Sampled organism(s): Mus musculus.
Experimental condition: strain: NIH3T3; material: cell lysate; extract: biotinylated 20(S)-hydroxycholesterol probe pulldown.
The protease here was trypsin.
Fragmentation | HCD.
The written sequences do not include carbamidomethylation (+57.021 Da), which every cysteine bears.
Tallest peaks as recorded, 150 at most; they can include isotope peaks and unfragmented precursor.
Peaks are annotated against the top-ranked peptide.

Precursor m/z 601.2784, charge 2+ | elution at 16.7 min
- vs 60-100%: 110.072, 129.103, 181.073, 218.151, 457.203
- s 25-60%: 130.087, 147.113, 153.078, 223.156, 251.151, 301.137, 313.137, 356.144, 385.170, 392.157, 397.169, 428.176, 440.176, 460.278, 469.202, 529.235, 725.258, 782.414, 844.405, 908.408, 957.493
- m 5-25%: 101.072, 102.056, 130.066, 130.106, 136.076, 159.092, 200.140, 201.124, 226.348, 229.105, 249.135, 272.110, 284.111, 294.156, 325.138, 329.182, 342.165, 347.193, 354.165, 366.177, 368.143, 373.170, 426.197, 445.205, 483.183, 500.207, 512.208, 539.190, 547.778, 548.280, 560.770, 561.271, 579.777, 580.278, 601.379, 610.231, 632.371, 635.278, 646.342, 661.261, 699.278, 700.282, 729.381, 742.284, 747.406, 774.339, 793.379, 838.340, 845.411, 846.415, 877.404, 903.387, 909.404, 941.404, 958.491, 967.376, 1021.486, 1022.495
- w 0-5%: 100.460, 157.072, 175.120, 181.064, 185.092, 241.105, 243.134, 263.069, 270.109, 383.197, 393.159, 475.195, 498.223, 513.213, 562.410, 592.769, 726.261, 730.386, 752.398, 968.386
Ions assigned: 102.06 Imm-E, 110.07 Imm-H, 129.10 y(1)-18, 130.09 y(1)-17, 130.11 y(1)-18 M+1, 147.11 y(1), 153.08 a(1), 181.07 b(1), 200.14 y(2)-18, 201.12 y(2)-17, 218.15 y(2), 294.16 b(2), 329.18 y(3)-18, 347.19 y(3), 460.28 y(4), 592.77 parent-17^2, 646.34 y(6), 729.38 y(7)-64, 730.39 y(7)-64 M+1, 742.28 b(6), 793.38 y(7), 844.41 y(8)-64, 845.41 y(8)-64 M+1, 908.41 y(8), 909.40 y(8) M+1, 957.49 y(9)-64, 958.49 y(9)-64 M+1, 1021.49 y(9), 1022.50 y(9) M+1
Proposed peptide: (carb)-HLDM(ox)ADLEAK - probable, 90%
Modifications: carbamylation on the N-terminus and oxidation on M4; Chemical formula: C49H80N14O19S; Calculated monoisotopic mass: 1200.5445 Da; Matched intensity: 42%; Source protein: 2-amino-3-ketobutyrate coenzyme A ligase, mitochondrial (Gcat, O88986); Position in protein: 175-184; Protein's organism: Mus musculus; Stretches of unproven order: A5-D6